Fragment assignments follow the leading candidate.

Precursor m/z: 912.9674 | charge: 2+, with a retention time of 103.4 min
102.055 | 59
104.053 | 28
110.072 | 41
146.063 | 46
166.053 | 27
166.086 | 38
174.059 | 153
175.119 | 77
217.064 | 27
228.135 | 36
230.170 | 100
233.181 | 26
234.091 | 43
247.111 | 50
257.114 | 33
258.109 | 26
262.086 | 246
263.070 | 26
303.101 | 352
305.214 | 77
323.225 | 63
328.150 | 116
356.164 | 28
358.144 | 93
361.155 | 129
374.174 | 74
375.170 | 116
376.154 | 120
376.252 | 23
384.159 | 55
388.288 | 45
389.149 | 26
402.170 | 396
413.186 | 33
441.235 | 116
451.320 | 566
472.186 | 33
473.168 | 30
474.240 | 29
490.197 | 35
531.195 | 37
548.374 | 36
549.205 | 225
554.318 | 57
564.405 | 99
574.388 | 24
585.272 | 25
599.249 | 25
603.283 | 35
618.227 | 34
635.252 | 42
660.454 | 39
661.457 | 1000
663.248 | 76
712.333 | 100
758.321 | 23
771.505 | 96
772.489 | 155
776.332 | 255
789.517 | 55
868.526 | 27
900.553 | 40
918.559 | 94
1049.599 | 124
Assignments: y1 (451.320), y2 (564.405), y3 (661.457), y4 (789.517), y5 (918.559), y6 (1049.599), b1 (174.059), b2 (303.101), b3 (402.170), b4 (549.205), b5 (663.248), b6 (776.332), y4-18 (771.505), y4-17 (772.489), y5-18 (900.553), b3-18 (384.159), b4-18 (531.195), b5-64 (599.249), b6-64 (712.333), b6-18 (758.321), a1 (146.063), a3 (374.174), a5 (635.252), internal NL (228.135), internal M(ox)N-28 (234.091), internal VM(ox) (247.111), internal EQ (258.109), internal M(ox)N (262.086), internal EVM(ox)-18 (358.144), internal VM(ox)N (361.155), internal M(ox)NL (375.170), internal EVM(ox) (376.154), internal MEQ (389.149), internal VM(ox)NL (474.240), internal EVM(ox)N (490.197), imm. E (102.055), imm. M (104.053), cleaved tag (305.214)
Matches: {"(ac)-MEVM(ox)NLMEQPIK(tmtpro)": "near certain"}
Formula: C72[13C]7H134N16[15N]2O24S3 | Precursor error: +2.5 ppm | Backbone bonds with an ion: 11 of 11 | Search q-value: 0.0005 | Precursor neutral mass: 1823.920 Da

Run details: The sample: organism: Homo sapiens; influenza A virus; strain: A549; material: cells; fraction: F13. Proteolysis was carried out with trypsin. Dissociation method: HCD.